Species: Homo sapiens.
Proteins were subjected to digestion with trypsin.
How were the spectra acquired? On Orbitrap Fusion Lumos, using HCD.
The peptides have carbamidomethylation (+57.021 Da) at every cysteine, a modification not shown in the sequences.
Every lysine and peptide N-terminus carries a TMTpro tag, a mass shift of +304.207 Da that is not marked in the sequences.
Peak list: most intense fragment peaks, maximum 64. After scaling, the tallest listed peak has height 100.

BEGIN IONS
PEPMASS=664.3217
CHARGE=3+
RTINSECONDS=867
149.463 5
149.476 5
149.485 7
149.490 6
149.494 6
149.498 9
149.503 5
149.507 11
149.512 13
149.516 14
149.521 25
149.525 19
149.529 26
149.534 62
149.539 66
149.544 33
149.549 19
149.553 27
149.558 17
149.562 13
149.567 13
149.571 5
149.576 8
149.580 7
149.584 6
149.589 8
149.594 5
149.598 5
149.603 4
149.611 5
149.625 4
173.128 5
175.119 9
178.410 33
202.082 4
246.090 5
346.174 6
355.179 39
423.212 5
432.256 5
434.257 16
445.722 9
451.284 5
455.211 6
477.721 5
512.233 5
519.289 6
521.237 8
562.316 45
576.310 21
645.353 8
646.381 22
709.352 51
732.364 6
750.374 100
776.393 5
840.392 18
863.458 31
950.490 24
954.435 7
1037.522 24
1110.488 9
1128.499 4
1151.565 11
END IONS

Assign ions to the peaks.
175.119 y1, 202.082 int. GSG, 432.256 y4, 434.257 b1, 519.289 y5, 562.316 b2, 576.310 y6, 645.353 b3-CH4SO, 709.352 b3, 732.364 y8-H2O, 750.374 y8, 776.393 b4-CH4SO, 840.392 b4, 863.458 y9, 950.490 y10, 954.435 b5, 1037.522 y11, 1110.488 b7-H2O, 1128.499 b7, 1151.565 y12

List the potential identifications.
EQM[Oxidation]MNSSISSGSGSLR
Est. probability: 99%

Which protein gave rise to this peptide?
Disks large homolog 1 (DLG1, Q12959), residues 562 to 577.